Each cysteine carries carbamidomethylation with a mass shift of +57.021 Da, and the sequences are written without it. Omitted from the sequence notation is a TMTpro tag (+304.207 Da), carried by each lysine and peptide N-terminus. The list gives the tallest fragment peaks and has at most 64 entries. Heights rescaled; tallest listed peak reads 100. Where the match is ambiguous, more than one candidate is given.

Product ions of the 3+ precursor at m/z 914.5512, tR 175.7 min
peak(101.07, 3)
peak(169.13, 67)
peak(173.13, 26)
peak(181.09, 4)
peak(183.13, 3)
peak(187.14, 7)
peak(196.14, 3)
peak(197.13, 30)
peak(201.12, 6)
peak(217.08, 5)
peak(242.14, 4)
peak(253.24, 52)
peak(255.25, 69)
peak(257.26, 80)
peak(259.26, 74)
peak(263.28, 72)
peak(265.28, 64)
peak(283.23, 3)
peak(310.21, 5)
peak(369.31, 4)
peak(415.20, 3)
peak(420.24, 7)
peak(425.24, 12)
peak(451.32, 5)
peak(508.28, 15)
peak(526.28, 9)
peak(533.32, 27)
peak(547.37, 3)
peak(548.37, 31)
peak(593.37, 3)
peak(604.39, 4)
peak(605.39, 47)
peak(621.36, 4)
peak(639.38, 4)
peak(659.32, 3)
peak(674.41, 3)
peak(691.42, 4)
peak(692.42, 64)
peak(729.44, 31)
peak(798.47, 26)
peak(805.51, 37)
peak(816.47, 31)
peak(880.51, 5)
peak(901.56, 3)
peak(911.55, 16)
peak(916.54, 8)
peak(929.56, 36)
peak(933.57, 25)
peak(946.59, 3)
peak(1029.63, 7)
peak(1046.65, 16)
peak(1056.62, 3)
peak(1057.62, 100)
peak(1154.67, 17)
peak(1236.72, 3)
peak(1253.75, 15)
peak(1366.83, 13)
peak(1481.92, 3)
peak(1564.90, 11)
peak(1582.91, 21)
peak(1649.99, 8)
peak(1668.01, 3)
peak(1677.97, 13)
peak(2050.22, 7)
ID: DIPVSLQPVLDTLLQLSGPK, 99%
Modified residues: only the fixed ones | Matched intensity: 61% | Backbone bonds with an ion: 18 of 19 | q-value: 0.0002 | Species: Cricetulus griseus
Fragment matches:
b7	1057.62
int PV-CO	169.13
y4	692.42
y3	605.39
y5	805.51
b6	929.56
y2	548.37
b4	729.44
b5	816.47
int PV	197.13
b2	533.32
b5-H2O	798.47
int SL-CO	173.13
y6	933.57
b12	1582.91
b8	1154.67
b6-H2O	911.55
y7	1046.65
b9	1253.75
b13-H2O	1677.97
b10	1366.83
int PVLD	425.24
b12-H2O	1564.90
int PVLDT	526.28
y6-NH3	916.54
y7-NH3	1029.63
b16	2050.22
b1	420.24
int SL	201.12
int DT	217.08
y1	451.32
int IPV	310.21
y4-H2O	674.41
y17²⁺	1056.62
Q immonium	101.07
b9-NH3	1236.72

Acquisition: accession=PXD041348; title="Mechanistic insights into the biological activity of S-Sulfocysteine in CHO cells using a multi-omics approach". Organism: Cricetulus griseus. Experimental condition: run type: fraction series; strain: CHO-K1 GS; material: cells; extract: tryptic peptides, high pH reversed-phase fraction; fraction: fraction 4. Proteolysis was carried out with trypsin. Spectrometer: timsTOF Pro.